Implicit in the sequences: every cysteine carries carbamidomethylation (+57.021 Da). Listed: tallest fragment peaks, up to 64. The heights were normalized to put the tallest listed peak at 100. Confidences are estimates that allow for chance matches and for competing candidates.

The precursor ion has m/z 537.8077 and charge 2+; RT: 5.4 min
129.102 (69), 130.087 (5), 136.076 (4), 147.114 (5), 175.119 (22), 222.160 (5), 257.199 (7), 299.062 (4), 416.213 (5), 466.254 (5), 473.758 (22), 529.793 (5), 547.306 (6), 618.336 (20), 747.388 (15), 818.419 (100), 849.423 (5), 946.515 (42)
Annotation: y1 +R at 175.119, y4 +LQM at 547.306, y5 +A at 618.336, y6 +E at 747.388, y7 +A at 818.419, y8 +K at 946.515, y8^2+ at 473.758, b2 +KK at 257.199
Peptide matches: {"KKAEALQMR": "secure, 99%"}
Modified residues: none
Formula: C45H83N15O13S
Theoretical neutral mass: 1073.6015 Da
Matched intensity: 68%
Backbone bonds with an ion: 6 of 8
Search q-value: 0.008
Neutral mass: 1073.601 Da
Order taken from the database: L6-M8

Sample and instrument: Digestion protease: trypsin. Which instrument? Q Exactive HF.